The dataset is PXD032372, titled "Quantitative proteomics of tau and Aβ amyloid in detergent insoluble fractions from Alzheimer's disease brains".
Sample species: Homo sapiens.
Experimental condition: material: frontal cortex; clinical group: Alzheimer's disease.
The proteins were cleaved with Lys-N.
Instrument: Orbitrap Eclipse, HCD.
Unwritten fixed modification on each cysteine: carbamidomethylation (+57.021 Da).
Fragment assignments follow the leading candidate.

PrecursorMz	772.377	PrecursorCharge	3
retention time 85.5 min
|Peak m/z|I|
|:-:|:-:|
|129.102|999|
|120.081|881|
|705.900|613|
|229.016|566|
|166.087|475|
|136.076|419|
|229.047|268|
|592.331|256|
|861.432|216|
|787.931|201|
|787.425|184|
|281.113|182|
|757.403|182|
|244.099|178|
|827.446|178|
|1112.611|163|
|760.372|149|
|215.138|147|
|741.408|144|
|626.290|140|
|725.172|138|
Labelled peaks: 166.087 is y1, 281.113 is y2, 1112.611 is b9, 592.331 is b10^2+, 705.900 is b12^2+, 787.425 is b13^2+, 120.081 is Imm-F, 136.076 is Imm-Y, 787.931 is b13^2+ isotope
Best match: KFPNRLNLEAINYM(ox)AADGDF - 0.90
Molecular formula: C103H155N27O32S
Theoretical neutral mass: 2314.1052 Da
From protein: Galectin-1 (LGALS1, P09382)
Residues: 108-127
Protein's organism: Homo sapiens
Stretches of unproven order: K1-E9, I11-N12, M14-G18